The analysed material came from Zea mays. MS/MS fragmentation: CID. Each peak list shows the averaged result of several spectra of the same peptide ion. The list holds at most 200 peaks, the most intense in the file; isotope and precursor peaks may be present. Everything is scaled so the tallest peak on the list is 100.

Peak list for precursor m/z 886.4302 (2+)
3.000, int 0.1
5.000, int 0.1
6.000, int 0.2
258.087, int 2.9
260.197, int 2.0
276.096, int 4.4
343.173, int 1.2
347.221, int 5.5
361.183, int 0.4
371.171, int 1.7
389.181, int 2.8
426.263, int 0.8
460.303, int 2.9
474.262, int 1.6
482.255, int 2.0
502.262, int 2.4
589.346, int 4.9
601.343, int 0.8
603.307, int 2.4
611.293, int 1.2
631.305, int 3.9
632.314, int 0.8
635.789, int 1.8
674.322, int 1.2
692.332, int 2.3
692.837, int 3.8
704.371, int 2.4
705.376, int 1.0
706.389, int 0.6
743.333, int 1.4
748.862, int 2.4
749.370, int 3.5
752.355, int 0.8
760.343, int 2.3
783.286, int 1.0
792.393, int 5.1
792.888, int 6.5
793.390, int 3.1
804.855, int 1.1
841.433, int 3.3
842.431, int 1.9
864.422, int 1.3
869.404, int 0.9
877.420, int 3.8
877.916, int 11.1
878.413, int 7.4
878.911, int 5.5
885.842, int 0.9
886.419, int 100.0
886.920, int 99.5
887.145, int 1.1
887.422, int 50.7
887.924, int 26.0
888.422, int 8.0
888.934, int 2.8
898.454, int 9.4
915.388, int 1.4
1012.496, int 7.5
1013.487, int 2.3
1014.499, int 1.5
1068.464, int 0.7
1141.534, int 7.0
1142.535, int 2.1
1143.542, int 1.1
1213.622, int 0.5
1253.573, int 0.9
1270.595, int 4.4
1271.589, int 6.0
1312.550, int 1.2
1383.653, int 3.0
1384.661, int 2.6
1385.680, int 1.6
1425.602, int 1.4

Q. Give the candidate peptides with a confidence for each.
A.
1. GMSLLEENGHDEISIK (0.99)

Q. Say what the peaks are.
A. {"258.087": "b3-H2O", "260.197": "y2", "276.096": "b3", "347.221": "y3", "361.183": "a4", "371.171": "b4-H2O", "389.181": "b4", "460.303": "y4", "474.262": "a5", "502.262": "b5", "589.346": "y5", "603.307": "a6", "631.305": "b6", "632.314": "b6 iso1", "635.789": "y11²⁺", "692.332": "y12²⁺", "692.837": "y12²⁺ iso1", "704.371": "y6", "705.376": "y6 iso1", "706.389": "y6 iso2", "748.862": "y13²⁺", "749.370": "y13²⁺ iso1", "760.343": "b7", "792.393": "y14²⁺", "792.888": "y14²⁺ iso1", "793.390": "y14²⁺ iso2", "804.855": "b15-NH3²⁺", "841.433": "y7", "842.431": "y7 iso1", "877.420": "prec-H2O²⁺", "877.916": "prec-NH3²⁺", "878.413": "prec-NH3²⁺ iso1", "878.911": "prec-NH3²⁺ iso2", "886.419": "prec²⁺", "886.920": "prec²⁺ iso1", "887.422": "prec²⁺ iso2", "887.924": "prec²⁺ iso3", "898.454": "y8", "1012.496": "y9", "1013.487": "y9 iso1", "1014.499": "y9 iso2", "1068.464": "b10", "1141.534": "y10", "1142.535": "y10 iso1", "1143.542": "y10 iso2", "1253.573": "y11-NH3", "1270.595": "y11", "1271.589": "y11 iso1", "1312.550": "b12", "1383.653": "y12", "1384.661": "y12 iso1", "1385.680": "y12 iso2", "1425.602": "b13"}